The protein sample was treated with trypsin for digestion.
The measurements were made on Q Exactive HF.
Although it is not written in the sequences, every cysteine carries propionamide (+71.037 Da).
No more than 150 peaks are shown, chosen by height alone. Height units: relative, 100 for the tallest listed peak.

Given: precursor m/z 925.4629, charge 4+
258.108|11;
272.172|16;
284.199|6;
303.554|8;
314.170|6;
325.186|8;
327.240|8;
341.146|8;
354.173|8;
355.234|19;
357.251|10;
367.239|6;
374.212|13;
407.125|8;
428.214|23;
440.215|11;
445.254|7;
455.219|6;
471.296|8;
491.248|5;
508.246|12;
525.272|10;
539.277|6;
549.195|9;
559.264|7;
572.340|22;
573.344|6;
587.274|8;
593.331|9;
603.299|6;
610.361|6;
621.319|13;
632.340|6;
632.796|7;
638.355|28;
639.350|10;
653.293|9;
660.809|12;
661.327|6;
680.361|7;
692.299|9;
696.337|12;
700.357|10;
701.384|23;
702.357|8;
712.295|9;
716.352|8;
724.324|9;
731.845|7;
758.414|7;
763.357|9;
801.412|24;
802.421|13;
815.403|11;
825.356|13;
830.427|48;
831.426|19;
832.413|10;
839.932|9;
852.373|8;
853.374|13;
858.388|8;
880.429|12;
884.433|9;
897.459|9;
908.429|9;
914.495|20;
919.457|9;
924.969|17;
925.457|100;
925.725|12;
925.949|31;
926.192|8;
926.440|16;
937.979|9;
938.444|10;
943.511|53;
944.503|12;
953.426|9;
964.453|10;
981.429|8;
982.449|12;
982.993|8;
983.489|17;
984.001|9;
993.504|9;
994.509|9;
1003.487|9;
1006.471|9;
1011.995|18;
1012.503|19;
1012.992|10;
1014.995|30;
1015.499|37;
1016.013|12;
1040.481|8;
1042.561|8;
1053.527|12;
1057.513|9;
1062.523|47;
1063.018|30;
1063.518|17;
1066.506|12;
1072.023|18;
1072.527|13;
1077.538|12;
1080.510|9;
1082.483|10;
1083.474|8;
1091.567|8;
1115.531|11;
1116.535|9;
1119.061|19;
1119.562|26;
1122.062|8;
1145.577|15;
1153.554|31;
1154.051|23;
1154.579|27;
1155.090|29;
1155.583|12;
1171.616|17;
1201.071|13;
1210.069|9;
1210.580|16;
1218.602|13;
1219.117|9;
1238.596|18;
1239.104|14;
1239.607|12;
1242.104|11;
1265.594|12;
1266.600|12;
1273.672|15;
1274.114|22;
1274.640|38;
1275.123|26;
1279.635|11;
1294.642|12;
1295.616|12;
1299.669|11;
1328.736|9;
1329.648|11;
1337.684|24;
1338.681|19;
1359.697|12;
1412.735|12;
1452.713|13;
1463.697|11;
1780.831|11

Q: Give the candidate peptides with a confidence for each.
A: VVDNPIYLSDM[Oxidation]GAALTGAESHELQEVLEETNIPK - 90%

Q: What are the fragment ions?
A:
357.251 y3
471.296 y4
572.340 y5
701.384 y6
830.427 y7
943.511 y8
1042.561 y9
1171.616 y10
1299.669 y11
1412.735 y12
839.932 y14++
983.489 y17++
1011.995 y18++
1062.523 y19++
1119.061 y20++
1154.579 y21++
1218.602 y23++
314.170 b3
428.214 b4
525.272 b5
638.355 b6
801.412 b7
914.495 b8
1003.487 y18-NH3++
1053.527 y19-H2O++
1145.577 y21-H2O++
508.246 b5-NH3
621.319 b6-NH3
897.459 b8-NH3
925.457 parent++++
258.108 GAE internal
325.186 NPI internal
407.125 SDM[Oxidation]G internal
440.215 DNPI internal
573.344 y5 M+1
802.421 b7 M+1
831.426 y7 M+1
1012.503 y18++ M+1
1063.018 y19++ M+1
1063.518 y19++ M+2
1119.562 y20++ M+1
1155.090 y21++ M+1
1155.583 y21++ M+2
Another precursor seems to contribute: ILAGLYNPGDGHIDPYSLTM[Oxidation]ALAAGAR (3+), giving b4 355.234, y4 374.212, y5 445.254, y13 1337.684, y14 1452.713